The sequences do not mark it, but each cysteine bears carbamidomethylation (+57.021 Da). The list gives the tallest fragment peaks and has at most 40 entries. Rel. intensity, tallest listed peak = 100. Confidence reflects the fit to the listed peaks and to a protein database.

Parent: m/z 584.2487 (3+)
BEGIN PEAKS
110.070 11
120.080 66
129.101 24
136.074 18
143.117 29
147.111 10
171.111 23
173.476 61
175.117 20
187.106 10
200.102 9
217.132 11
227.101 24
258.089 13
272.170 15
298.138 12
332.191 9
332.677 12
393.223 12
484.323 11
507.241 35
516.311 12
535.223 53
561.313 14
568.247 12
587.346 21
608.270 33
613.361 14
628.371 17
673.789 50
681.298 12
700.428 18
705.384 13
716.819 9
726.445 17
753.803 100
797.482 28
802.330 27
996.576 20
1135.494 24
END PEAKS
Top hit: FPCMSDAYDRDFAR
P(correct): 99%
Elemental formula: C75H107N21O24S2 | Calculated mass: 1749.7239 Da | Precursor error: +0.2 ppm | Share of listed intensity explained: 48% | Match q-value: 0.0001 | Precursor neutral mass: 1749.724 Da | Residues whose order the peaks leave open: S5-D6, A7-D9, R10-D11, F12-A13
Fragment assignments: 120.080 imm(F); 136.074 imm(Y); 175.117 y1; 217.132 a2; 258.089 PC internal; 332.677 y5++; 393.223 y3; 507.241 y8++; 535.223 y13+++; 608.270 y10++; 673.789 y11++; 753.803 y12++; 802.330 y13++
Probably co-isolated: AVAQALEVIPR, 2+, precursor 583.85. Ions: 171.111 b2; 272.170 y2; 484.323 y4; 613.361 y5; 726.445 y6; 797.482 y7; 996.576 y9

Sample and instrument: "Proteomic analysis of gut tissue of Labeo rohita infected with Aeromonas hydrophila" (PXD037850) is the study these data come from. The sample under study is from Labeo rohita. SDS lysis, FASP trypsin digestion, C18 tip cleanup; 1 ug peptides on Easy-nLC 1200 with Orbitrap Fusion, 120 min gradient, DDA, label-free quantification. Sample details: material: intestine tissue; treatment: vehicle (PBS injection); time: 48 hours post infection. Protein cleavage by trypsin. Spectra from Orbitrap Fusion, fragmentation method HCD.